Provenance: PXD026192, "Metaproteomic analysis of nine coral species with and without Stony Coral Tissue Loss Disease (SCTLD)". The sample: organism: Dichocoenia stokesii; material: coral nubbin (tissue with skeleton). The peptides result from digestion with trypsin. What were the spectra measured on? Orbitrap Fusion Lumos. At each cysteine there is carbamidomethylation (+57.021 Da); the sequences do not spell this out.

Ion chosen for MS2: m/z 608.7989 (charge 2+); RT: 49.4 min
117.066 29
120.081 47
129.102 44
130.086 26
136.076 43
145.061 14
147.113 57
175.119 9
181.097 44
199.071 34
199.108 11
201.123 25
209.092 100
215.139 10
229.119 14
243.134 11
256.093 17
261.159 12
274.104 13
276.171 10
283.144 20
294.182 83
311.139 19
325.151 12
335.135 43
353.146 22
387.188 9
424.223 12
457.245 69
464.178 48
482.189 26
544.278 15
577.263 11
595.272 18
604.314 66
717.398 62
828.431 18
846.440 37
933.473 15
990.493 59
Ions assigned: 147.113 y1 | 294.182 y2 | 457.245 y3 | 604.314 y4 | 717.398 y5 | 846.440 y6 | 933.473 y7 | 990.493 y8 | 544.278 y9++ | 129.102 y1-H2O | 130.086 y1-NH3 | 276.171 y2-H2O | 828.431 y6-H2O | 209.092 b2-H2O | 353.146 b4-H2O | 482.189 b5-H2O | 595.272 b6-H2O | 199.108 a2 | 117.066 internal GS-CO | 145.061 internal GS | 215.139 internal EL-CO | 243.134 internal EL | 256.093 internal GSE-H2O | 261.159 internal LF | 274.104 internal GSE | 283.144 internal FY-CO | 311.139 internal FY | 387.188 internal GSEL | 424.223 internal LFY | 120.081 F immonium | 136.076 Y immonium
Proposed peptides:
- EPGSELFYFK | 99%
Mods: none | Calculated monoisotopic mass: 1215.5812 Da | Mass error: +1.7 ppm | Explained intensity: 81% | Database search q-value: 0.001 | Observed mass: 1215.583 Da | Order taken from the database: none